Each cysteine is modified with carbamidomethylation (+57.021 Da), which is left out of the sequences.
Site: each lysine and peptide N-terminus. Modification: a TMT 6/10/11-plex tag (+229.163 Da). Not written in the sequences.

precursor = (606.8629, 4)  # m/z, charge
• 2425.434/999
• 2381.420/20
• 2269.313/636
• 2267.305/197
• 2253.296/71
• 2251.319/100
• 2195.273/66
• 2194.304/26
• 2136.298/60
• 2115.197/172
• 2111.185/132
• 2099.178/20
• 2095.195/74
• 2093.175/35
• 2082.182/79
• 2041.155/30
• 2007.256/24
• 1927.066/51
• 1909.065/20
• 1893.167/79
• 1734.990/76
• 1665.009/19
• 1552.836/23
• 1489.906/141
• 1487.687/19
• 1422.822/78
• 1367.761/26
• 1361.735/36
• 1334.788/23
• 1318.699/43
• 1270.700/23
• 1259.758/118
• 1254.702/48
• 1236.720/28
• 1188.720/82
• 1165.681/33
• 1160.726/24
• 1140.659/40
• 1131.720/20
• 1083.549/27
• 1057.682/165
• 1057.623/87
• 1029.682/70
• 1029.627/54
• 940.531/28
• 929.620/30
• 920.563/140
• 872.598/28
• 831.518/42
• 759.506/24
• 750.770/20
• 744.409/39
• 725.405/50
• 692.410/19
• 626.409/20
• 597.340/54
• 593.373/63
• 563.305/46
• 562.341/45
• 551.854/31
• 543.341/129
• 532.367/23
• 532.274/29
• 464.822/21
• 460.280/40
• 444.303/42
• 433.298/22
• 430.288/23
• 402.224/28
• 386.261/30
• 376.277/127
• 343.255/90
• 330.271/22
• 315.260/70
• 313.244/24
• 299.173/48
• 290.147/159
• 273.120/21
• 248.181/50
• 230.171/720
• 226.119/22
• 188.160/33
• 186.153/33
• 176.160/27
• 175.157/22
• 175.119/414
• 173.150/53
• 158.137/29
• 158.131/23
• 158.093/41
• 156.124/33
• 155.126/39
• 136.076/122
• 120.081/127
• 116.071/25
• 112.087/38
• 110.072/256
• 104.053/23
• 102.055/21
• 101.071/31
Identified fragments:
230.17,whole tag
175.12,y1+
1057.68,b6+
290.15,y2+
136.08,imm(Y)
1259.76,b8+
343.26,b1+
1188.72,b7+
2082.18,y14+
1893.17,b11+
1422.82,b9+
1029.68,a6+
315.26,a1+
444.30,b2+
158.09,y1-NH3+
112.09,imm(R-NH3)
1165.68,y7+
101.07,imm(Q)
929.62,b5+
532.27,y4+
872.60,b4+
1236.72,y8+
1367.76,y9+
1160.73,a7+
104.05,imm(M)
1552.84,y11+
102.06,imm(E)
273.12,y2-NH3+
Interpretation: ITAKGQMAYIKLEDR - 0.99
Modifications: only the fixed ones
Chemical formula: C100[13C]12H189N24[15N]3O29S
Error: +1.9 ppm
Cleavages seen: 11 of 14
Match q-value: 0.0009
Taxon: Homo sapiens
Order not fixed by the main ion series: A3-K4, I10-K11, L12-E13

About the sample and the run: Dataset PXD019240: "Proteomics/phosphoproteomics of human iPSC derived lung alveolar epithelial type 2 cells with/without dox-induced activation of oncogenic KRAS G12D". In terms of species, the sample is from Homo sapiens. Conditions of this sample: strain: iPSC line with NKX2-1 GFP and SFTPC tdTomato reporters; material: iPSC-derived alveolar epithelial type 2 cells; genotype: doxycycline-inducible KRAS G12D in AAVS1; extract: whole proteome; tmt mix: doxycycline vs vehicle. The digesting enzyme was trypsin. Spectra from Q Exactive HF-X. Fragment m/z values are singly charged equivalents where a charge could be assigned, and as recorded otherwise.